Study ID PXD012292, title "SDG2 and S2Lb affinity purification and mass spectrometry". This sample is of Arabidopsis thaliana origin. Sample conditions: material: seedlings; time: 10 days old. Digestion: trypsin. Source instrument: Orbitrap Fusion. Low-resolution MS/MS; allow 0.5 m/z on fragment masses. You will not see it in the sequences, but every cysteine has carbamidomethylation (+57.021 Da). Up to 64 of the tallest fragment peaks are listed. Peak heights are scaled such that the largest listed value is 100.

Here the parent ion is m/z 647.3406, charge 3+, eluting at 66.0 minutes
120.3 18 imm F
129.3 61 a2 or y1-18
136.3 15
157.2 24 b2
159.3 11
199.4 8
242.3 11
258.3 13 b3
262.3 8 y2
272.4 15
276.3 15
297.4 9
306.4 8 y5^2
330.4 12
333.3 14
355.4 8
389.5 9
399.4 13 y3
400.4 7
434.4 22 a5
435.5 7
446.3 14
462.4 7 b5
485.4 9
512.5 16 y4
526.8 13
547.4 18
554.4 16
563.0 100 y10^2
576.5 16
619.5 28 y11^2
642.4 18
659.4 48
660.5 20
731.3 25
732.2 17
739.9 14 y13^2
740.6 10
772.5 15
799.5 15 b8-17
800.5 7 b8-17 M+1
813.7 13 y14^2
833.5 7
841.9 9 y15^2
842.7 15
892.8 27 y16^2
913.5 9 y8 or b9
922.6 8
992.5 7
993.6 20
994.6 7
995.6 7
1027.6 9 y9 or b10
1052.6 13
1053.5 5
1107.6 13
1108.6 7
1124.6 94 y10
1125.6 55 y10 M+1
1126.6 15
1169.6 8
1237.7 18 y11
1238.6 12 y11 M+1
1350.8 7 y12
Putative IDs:
* GVTGFQILPNGNMVLHDK | 99%
Elemental formula: C86H138N24O25S
Monoisotopic mass: 1938.9986 Da
Residues whose order the peaks leave open: G1-V2, P9-M13, D17-K18